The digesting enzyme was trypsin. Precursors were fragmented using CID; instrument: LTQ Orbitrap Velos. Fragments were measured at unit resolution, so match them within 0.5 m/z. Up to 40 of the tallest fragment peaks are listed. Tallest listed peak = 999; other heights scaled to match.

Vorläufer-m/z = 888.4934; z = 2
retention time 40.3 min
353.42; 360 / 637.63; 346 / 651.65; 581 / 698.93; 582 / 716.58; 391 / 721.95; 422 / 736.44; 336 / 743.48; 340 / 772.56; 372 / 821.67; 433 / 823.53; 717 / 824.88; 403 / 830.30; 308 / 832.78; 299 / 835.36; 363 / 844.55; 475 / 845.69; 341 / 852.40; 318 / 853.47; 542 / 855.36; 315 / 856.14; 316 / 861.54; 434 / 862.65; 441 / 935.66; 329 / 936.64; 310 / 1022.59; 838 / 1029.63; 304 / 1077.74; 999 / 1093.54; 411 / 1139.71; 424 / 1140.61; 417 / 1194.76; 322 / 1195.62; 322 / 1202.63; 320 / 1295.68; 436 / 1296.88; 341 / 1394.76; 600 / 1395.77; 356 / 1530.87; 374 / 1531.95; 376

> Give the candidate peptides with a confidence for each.
KPGVVTTASGLQYEVVK, probability 99%

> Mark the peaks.
935.66: y8
1022.59: y9
1093.54: y10
1194.76: y11
1295.68: y12
1394.76: y13
1139.71: b12
716.58: b14²⁺
1530.87: b15
736.44: b8-H2O
823.53: b9-H2O
1395.77: y13 M+1
1531.95: b15 M+1

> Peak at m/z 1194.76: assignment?
At m/z 1194.76 the ion is y11, which denotes the last 11 residues (TASGLQYEVVK), charge 1+.

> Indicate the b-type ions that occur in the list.
b12, b14 and b15.

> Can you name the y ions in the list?
y8, y9, y10, y11, y12 and y13.

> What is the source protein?
Peptidyl-prolyl cis-trans isomerase (fklB-II, Q88M60), residues 117 to 133.